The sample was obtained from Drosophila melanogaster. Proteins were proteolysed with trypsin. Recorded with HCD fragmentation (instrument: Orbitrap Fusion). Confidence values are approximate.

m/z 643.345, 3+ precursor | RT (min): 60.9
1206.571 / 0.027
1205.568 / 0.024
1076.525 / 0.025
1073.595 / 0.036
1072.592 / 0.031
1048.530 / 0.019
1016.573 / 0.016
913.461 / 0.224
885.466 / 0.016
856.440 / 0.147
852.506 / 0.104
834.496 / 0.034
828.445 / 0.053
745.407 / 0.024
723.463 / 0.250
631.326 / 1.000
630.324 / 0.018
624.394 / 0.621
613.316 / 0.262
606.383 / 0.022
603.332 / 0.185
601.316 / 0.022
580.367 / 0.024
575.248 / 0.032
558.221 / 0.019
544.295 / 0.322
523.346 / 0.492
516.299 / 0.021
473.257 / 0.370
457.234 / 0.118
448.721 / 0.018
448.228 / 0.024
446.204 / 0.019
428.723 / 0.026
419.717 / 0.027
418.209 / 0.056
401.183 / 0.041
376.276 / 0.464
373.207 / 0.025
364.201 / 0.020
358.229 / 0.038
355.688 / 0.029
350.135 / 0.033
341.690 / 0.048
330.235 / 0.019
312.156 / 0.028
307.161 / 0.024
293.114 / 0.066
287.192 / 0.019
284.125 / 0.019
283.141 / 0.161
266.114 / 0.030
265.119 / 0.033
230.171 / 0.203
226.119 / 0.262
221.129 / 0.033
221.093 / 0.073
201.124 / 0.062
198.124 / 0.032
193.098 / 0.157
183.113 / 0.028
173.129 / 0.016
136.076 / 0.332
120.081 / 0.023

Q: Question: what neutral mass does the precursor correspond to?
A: (m/z − 1.00728) × 3 = 1927.013 Da.

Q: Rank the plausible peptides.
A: (tmt)-GADASPQGYEVTFK(tmt)
Confidence: 0.99
Alternatives: n/a

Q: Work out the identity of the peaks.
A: 120.081 = Imm-F; 136.076 = Imm-Y; 173.129 = VT-CO internal; 183.113 = VT-H2O internal; 193.098 = GY-CO internal; 198.124 = PQ-CO internal; 201.124 = VT internal; 221.093 = GY internal; 226.119 = PQ internal; 230.171 = tag ion; 265.119 = YE-CO internal; 283.141 = PQG internal; 287.192 = b1; 293.114 = YE internal; 330.235 = a2; 350.135 = GYE internal; 358.229 = b2; 376.276 = y1; 446.204 = PQGY internal; 473.257 = b3; 516.299 = a4; 523.346 = y2; 544.295 = b4; 575.248 = PQGYE internal; 603.332 = a5; 606.383 = y3-H2O; 613.316 = b5-H2O; 624.394 = y3; 631.326 = b5; 723.463 = y4; 828.445 = a7; 834.496 = y5-H2O; 852.506 = y5; 856.440 = b7; 885.466 = a8; 913.461 = b8; 1048.530 = a9; 1072.592 = y7; 1073.595 = y7 iso1; 1076.525 = b9; 1205.568 = b10; 1206.571 = b10 iso1

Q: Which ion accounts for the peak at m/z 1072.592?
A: Peak at m/z 1072.592, assigned y7: the last 7 residues (GYEVTFK), charge 1+.

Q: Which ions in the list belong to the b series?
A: b1, b2, b3, b4, b5, b7, b8, b9 and b10.

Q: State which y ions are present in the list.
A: y1, y2, y3, y4, y5 and y7.

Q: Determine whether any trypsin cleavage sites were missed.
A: Zero missed sites.